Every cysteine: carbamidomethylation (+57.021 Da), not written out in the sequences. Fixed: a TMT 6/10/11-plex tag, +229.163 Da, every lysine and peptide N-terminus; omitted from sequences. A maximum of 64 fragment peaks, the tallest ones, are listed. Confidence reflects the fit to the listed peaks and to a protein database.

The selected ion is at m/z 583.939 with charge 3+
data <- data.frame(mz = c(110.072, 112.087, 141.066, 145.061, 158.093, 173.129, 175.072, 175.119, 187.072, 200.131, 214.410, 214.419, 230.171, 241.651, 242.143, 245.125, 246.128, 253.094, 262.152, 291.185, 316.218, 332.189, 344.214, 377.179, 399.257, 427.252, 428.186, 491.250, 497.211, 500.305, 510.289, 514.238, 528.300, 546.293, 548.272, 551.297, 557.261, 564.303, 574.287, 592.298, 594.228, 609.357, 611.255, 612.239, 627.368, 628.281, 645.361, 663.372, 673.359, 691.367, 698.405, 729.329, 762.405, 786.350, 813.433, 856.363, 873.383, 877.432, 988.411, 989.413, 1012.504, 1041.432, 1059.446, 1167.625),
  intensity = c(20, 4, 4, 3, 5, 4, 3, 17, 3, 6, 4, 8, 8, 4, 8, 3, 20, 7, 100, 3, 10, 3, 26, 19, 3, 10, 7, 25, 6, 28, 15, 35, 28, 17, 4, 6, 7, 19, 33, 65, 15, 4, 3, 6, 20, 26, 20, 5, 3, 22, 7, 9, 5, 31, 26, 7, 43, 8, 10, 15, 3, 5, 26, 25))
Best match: NM[Oxidation]TVADSGTNHDSR (0.99)
Modifications: oxidation on M2
Molecular formula: C65[13C]4H113N22[15N]O28S
Calculated monoisotopic mass: 1748.7951 Da
Explained intensity: 75%
Backbone bonds with an ion: 13 of 13
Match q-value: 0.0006
Protein: Periplakin (PPL, O60437)
Residues: 1598-1611
Measured neutral mass: 1748.795 Da
Peak labels: {"110.072": "imm. H", "112.087": "imm. R-NH3", "145.061": "int. SG", "158.093": "y1-NH3", "175.119": "y1", "187.072": "int. AD", "230.171": "intact tag", "245.125": "y2-NH3", "253.094": "int. HD", "262.152": "y2", "316.218": "a1", "344.214": "b1", "377.179": "y3", "427.252": "b2-CH4SO", "428.186": "y8-H2O²⁺", "491.250": "b2", "497.211": "y4-NH3", "514.238": "y4", "528.300": "b3-CH4SO", "564.303": "a3", "574.287": "b3-H2O", "592.298": "b3", "611.255": "y5-NH3", "627.368": "b4-CH4SO", "628.281": "y5", "663.372": "a4", "673.359": "b4-H2O", "691.367": "b4", "698.405": "b5-CH4SO", "729.329": "y6", "762.405": "b5", "786.350": "y7", "813.433": "b6-CH4SO", "856.363": "y8-NH3", "873.383": "y8", "877.432": "b6", "988.411": "y9", "1041.432": "y10-H2O", "1059.446": "y10"}

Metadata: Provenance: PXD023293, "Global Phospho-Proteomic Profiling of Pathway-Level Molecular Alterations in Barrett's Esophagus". Sampled organism(s): Homo sapiens. For digestion, trypsin was used. Mass spectrometer: Q Exactive HF-X. Where isotope peaks gave a fragment's charge, it was converted to its singly charged m/z.